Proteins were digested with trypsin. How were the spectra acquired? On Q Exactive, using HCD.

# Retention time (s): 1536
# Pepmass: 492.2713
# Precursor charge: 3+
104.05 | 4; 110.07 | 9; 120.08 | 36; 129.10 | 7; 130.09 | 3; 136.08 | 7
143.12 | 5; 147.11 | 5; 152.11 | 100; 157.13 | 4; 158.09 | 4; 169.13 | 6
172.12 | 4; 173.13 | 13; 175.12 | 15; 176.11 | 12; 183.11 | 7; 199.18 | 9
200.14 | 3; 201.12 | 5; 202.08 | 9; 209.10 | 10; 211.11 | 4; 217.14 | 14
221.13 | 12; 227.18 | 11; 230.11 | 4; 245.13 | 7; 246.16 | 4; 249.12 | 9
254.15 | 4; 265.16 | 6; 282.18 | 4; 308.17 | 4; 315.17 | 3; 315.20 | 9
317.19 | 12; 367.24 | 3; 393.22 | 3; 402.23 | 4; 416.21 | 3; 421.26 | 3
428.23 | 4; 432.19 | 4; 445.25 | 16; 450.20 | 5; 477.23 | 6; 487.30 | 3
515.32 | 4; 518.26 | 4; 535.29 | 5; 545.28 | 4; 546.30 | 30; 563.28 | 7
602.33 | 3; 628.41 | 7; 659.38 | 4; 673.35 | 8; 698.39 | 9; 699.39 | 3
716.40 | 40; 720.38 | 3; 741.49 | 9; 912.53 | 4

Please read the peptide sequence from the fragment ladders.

The 3+ precursor at m/z 492.2713 corresponds to a neutral mass of 1473.792 Da.

y series, reading in from the C-terminus, initial value water plus a proton (19.018):
y1 175.12: +156.10 = R
y2 246.16: +71.04 = A
y3 317.19: +71.03 = A
y4 445.25: +128.06 = Q
y5 546.30: +101.05 = T
y6 659.38: +113.08 = L/I
y7 716.40: +57.02 = G
y? 912.53: +196.13 = possibly P + V
From the final y ion to the whole peptide (MH+): 562.27 = a gap, not read here

b ions read from the N-terminal end; the starting point is a proton (1.007):
b2 249.12: +248.11 = possibly F + T
b4 450.20: +201.08 = possibly N + S
b5 563.28: +113.08 = L/I

So far the sequence reads (248.11 Da)(201.08 Da)L(196.13 Da)GLTQAAR, with masses in place of the unread parts. L stands for leucine or isoleucine, which have the same mass.

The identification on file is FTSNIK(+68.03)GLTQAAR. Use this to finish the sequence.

248.11: FT, 248.116 by calculation
201.08: SN, 201.075 by calculation
196.13: K(+68.03), 196.121 by calculation
Calculated mass 1473.794 Da; observed 1473.792 Da.

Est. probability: 0.99
Ion assignments:
  120.08 immonium F
  158.09 y1-NH3
  175.12 y1
  221.13 a2
  246.16 y2
  249.12 b2
  315.17 int(SNI)
  317.19 y3
  416.21 int(TSNI)
  428.23 y4-NH3
  432.19 b4-H2O
  445.25 y4
  450.20 b4
  535.29 a5
  546.30 y5
  563.28 b5
  659.38 y6
  698.39 y7-H2O
  716.40 y7
  912.53 y8